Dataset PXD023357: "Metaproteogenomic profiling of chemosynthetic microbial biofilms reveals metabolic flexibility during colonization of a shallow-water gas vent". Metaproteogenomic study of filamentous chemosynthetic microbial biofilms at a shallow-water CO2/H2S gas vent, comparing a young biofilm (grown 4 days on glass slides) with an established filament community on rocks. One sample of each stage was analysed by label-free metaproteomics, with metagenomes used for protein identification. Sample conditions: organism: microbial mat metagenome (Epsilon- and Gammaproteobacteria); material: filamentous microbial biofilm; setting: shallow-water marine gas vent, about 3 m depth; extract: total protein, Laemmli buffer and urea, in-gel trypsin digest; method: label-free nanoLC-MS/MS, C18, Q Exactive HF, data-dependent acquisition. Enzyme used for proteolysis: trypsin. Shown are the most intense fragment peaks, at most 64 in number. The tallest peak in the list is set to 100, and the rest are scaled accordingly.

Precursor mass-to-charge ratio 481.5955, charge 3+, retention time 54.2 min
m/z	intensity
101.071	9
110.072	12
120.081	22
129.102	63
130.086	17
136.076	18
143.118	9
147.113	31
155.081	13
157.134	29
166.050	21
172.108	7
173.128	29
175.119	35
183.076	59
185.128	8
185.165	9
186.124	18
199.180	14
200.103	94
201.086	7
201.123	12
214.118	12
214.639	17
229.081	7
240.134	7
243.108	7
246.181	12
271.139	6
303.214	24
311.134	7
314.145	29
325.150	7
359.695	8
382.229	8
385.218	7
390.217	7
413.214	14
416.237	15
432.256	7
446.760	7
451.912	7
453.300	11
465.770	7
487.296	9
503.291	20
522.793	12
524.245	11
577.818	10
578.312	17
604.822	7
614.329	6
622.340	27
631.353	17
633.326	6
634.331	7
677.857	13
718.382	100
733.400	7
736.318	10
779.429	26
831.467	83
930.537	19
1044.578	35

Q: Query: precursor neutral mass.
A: The neutral mass is 1441.765 Da, from (m/z − 1.00728) × 3.

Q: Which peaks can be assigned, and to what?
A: y1 +R 175.119, y2 +K 303.214, y3 +E 432.256, y4 +A 503.291, y5 +Q 631.353, y6 +S 718.382, y6^2 359.695, y7 +L 831.467, y7^2 416.237, y8 +V 930.537, y8^2 465.770, y9 +N 1044.578, y9^2 522.793, y11^2 +AQ 622.340, b2 +AQ 200.103, b3 +A 271.139, y5-NH3 614.329, y10-H2O^2 577.818, y10-NH3^2 578.312, y12-NH3^2 677.857, b2-NH3 183.076, a2 172.108, internal-LS-CO 173.128, internal-NV-CO 186.124, internal-AE 201.086, internal-LS 201.123, internal-NV 214.118, internal-QN 243.108, internal-AQN 314.145, internal-AQNV 413.214, Q immonium 101.071

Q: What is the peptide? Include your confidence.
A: AQAQNVLSQAEKR
Chance of being right: 99%

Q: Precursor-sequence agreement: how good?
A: With a calculated m/z of 481.5952, the error comes to +0.6 ppm.

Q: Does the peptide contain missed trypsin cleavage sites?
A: Missed after K12; count 1.

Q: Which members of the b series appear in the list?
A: b2 and b3.